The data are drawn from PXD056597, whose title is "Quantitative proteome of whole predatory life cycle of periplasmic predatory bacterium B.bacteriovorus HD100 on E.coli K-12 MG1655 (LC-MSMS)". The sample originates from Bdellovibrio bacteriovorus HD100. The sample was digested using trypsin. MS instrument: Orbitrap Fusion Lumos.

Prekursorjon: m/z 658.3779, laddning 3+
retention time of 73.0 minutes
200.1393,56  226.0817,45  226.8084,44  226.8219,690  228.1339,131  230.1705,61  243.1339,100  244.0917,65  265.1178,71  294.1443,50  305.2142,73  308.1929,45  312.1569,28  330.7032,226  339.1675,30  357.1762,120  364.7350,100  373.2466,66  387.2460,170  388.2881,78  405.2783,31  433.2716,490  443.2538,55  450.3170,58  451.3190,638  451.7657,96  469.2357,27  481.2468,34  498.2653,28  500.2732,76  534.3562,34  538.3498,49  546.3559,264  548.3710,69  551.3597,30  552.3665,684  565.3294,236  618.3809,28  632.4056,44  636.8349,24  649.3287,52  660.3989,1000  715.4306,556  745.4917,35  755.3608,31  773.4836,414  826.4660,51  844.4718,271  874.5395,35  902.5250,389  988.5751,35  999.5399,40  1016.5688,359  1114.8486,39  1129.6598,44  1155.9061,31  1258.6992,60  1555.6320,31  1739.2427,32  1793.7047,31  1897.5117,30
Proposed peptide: [+304.2071]-QLNIENLEYTK[+304.2071] 0.99
PTMs: a TMTpro tag on the N-terminus and a TMTpro tag on K11 | Calculated mass: 1972.1126 Da | Precursor error: -0.4 ppm | Protein's organism: Bdellovibrio bacteriovorus | Measured neutral mass: 1972.112 Da
Ion assignments: 451.3190 (y1); 552.3665 (y2); 715.4306 (y3); 844.4718 (y4); 433.2716 (b1); 546.3559 (b2); 660.3989 (b3); 773.4836 (b4); 902.5250 (b5); 1016.5688 (b6); 1129.6598 (b7); 1258.6992 (b8); 534.3562 (y2-H2O); 826.4660 (y4-H2O); 999.5399 (b6-NH3); 405.2783 (a1); 632.4056 (a3); 745.4917 (a4); 988.5751 (a6); 200.1393 (int(LN-CO)); 226.0817 (int(EN-H2O)); 228.1339 (int(LN)); 243.1339 (int(IE)); 244.0917 (int(EN)); 265.1178 (int(YT)); 339.1675 (int(NIE-H2O)); 357.1762 (int(NIE)); 305.2142 (intact tag)